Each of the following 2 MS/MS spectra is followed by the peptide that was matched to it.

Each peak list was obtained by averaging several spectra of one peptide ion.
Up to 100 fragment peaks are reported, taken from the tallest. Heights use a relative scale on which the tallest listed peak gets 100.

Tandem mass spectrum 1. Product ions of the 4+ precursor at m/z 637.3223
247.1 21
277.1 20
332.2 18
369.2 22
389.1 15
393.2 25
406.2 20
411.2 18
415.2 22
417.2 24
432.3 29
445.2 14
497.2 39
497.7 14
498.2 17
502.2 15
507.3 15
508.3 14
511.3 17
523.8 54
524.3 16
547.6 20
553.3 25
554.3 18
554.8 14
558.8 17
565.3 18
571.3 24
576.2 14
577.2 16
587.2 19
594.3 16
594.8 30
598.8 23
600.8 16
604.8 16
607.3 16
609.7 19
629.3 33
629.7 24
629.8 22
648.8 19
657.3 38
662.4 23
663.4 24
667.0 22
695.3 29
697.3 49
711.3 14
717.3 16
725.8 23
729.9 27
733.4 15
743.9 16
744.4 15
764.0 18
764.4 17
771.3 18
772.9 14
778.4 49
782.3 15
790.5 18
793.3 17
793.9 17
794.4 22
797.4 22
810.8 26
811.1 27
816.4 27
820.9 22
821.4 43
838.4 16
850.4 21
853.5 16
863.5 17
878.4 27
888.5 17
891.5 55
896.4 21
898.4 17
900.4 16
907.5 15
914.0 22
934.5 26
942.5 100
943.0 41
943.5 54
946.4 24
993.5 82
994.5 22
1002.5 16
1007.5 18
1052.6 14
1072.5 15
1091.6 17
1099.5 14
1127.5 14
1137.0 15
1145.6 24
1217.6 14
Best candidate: SAVFEEPAERPAGVLPYEWDKR - secure
Modified residues: none | Elemental formula: C116H172N30O35 | Share of listed intensity explained: 16%
Fragment annotation: 733.4 y5; 896.4 y6; 993.5 y7; 497.2 y7^2; 793.9 y13^2; 942.5 y16^2; 663.4 b6; 558.8 b10^2; 607.3 b11^2; 907.5 b17^2; 1099.5 b10-NH3; 994.5 y7+i

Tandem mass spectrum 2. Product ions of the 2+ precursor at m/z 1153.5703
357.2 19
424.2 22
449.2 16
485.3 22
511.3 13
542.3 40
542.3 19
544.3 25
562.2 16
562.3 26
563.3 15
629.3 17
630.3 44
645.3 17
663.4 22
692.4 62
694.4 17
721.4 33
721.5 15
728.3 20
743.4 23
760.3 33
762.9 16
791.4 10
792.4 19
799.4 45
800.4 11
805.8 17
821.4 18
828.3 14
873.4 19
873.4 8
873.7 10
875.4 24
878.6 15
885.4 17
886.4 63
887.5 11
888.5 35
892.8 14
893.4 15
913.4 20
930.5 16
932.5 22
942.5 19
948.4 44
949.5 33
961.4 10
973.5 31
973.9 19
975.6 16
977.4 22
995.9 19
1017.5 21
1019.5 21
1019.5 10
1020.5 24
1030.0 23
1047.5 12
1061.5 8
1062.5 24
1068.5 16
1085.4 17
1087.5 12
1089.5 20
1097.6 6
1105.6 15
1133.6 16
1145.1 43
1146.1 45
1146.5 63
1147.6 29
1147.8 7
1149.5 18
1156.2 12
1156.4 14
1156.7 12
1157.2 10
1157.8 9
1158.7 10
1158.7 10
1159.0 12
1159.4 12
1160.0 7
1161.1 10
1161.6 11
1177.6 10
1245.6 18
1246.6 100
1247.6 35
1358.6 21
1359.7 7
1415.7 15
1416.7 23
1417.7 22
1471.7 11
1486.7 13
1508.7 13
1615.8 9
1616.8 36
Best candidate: TFLSLEEAGLVEMSGLSTHER - secure
Modified residues: none | Elemental formula: C99H160N26O35S | Share of listed intensity explained: 31%
Fragment annotation: 542.3 y4; 629.3 y5; 799.4 y7; 886.4 y8; 1017.5 y9; 1146.5 y10; 1245.6 y11; 1358.6 y12; 1415.7 y13; 1486.7 y14; 1615.8 y15; 973.5 y18^2; 449.2 b4; 562.3 b5; 948.4 b9; 1061.5 b10; 544.3 b5-H2O; 873.4 b8-H2O; 930.5 b9-H2O; 663.4 a6; 792.4 a7; 800.4 y7+i; 887.5 y8+i; 949.5 b9+i; 1147.6 y10+i; 1359.7 y12+i

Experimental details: Sample: Zea mays. Fragmented by CID. Fragments were measured at unit resolution, so match them within 0.5 m/z.